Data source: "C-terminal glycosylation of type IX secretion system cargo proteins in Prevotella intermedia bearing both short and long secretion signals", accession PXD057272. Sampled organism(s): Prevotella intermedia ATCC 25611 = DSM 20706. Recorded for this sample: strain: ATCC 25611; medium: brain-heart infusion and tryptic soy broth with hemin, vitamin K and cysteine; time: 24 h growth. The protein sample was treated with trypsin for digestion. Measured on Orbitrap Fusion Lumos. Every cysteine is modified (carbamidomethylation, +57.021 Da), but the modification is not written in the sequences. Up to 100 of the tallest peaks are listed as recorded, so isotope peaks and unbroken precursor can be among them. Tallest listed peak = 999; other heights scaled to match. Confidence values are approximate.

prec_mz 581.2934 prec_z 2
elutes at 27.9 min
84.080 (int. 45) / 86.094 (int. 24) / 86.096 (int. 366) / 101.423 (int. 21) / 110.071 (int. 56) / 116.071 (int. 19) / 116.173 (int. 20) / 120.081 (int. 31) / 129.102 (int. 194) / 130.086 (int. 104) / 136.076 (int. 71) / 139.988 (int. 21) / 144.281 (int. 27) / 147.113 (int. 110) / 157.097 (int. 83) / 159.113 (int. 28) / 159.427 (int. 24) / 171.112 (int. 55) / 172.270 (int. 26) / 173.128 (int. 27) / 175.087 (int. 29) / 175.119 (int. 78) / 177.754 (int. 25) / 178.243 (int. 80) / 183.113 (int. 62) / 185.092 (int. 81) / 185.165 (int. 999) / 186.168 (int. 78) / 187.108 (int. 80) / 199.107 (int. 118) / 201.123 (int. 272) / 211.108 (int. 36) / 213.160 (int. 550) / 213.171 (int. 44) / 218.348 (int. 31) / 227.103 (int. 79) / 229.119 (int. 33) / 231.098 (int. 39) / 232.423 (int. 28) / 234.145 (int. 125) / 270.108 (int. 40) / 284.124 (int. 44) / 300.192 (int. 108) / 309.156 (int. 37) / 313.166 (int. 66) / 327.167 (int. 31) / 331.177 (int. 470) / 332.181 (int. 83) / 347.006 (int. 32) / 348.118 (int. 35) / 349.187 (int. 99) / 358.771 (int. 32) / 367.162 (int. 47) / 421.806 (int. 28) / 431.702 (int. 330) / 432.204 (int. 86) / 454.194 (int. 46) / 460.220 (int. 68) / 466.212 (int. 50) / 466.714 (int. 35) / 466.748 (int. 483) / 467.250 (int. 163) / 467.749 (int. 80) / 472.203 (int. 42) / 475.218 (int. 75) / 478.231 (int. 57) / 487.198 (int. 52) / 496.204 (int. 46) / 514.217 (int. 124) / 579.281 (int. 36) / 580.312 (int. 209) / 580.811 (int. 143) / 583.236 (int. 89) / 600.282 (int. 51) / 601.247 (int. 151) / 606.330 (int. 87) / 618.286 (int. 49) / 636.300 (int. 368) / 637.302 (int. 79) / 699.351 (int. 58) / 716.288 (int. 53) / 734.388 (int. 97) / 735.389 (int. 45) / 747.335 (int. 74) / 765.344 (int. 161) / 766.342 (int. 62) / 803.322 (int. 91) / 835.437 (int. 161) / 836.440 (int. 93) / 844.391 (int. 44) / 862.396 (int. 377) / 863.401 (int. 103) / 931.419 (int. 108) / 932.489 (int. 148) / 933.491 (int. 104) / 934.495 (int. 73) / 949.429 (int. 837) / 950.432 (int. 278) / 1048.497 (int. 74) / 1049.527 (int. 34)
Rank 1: IVSPEGTEW[Oxidation]K (very likely)
Modified residues: oxidation on W9
Chemical formula: C52H80N12O18
Monoisotopic mass: 1160.5714 Da
Backbone bonds with an ion: 9 of 9
Observed mass: 1160.572 Da
Marked peaks: 84.08 imm K-NH3, 86.10 imm L/I, 129.10 y1-H2O, 130.09 y1-NH3, 147.11 y1, 157.10 int. SP-CO, 159.11 int. VS-CO, 185.09 int. SP, 185.17 a2, 186.17 a2 13C, 187.11 int. VS, 199.11 int. PE-CO, 213.16 b2, 227.10 int. PE, 231.10 int. TE, 284.12 int. PEG, 300.19 b3, 331.18 y2-H2O, 332.18 y2-H2O 13C, 349.19 y2, 431.70 y7^2, 432.20 y7^2 13C, 460.22 y3-H2O, 466.21 y8-H2O^2, 466.71 y8-H2O^2 13C, 475.22 y8^2, 478.23 y3, 514.22 int. PEGTE, 579.28 y4, 618.29 y5-H2O, 636.30 y5, 637.30 y5 13C, 716.29 int. PEGTEW[Oxidation], 747.34 y6-H2O, 765.34 y6, 766.34 y6 13C, 844.39 y7-H2O, 862.40 y7, 863.40 y7 13C, 931.42 y8-H2O, 949.43 y8, 950.43 y8 13C, 1048.50 y9